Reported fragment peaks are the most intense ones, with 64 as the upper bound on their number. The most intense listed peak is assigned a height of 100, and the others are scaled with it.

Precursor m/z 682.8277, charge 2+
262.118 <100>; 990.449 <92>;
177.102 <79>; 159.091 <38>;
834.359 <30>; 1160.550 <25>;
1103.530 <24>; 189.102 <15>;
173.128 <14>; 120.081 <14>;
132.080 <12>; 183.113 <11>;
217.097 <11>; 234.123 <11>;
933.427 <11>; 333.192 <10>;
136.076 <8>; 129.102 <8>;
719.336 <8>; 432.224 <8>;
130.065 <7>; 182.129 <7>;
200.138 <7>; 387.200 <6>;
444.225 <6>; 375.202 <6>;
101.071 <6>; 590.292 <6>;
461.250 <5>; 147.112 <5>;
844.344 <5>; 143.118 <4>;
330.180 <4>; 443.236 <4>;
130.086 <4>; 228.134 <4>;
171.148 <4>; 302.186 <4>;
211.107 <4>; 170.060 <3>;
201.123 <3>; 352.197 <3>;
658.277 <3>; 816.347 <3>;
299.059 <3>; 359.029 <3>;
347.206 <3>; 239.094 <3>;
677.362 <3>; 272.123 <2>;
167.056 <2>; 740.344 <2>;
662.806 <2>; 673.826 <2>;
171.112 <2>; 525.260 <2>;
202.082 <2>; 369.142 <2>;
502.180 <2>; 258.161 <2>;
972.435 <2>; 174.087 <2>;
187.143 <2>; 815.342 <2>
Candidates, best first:
1. (cam)-FGIGVDEEQWK (very likely)
PTMs: carbamidomethylation on the N-terminus | Elemental formula: C62H89N15O20 | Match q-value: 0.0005
Annotation: y1 +K at 147.112, y2 +W at 333.192, y3 +Q at 461.250, y4 +E at 590.292, y5 +E at 719.336, y6 +D at 834.359, y7 +V at 933.427, y8 +G at 990.449, y9 +I at 1103.530, y10 +G at 1160.550, b2 +(cam)-FG at 262.118, b3 +I at 375.202, b4 +G at 432.224, y1-H2O at 129.102, y1-NH3 at 130.086, y3-H2O at 443.236, y3-NH3 at 444.225, y6-H2O at 816.347, y8-H2O at 972.435, a1 at 177.102, a2 at 234.123, a3 at 347.206, p-H2O++ at 673.826, internal GI-CO at 143.118, internal GI at 171.112, internal GIG at 228.134, internal GVD at 272.123, internal DEEQ at 502.180, Imm-Q at 101.071, Imm-F at 120.081, Imm-W at 159.091

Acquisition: This sample is of Flavobacterium johnsoniae origin. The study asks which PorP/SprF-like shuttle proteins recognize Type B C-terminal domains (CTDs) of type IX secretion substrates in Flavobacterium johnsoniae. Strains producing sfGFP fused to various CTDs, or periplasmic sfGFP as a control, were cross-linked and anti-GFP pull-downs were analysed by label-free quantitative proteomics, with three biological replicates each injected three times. Conditions of this sample: strain: CJ1827 (streptomycin-resistant derivative of ATCC 17061); material: cell lysate; medium: Casitone Yeast Extract (CYE); extract: anti-GFP co-immunoprecipitation after DSSO cross-linking. Proteins were proteolysed with trypsin. The measurements were made on Q Exactive Plus. Multiply charged fragments may be listed at their singly charged m/z, since the data were charge-deconvoluted.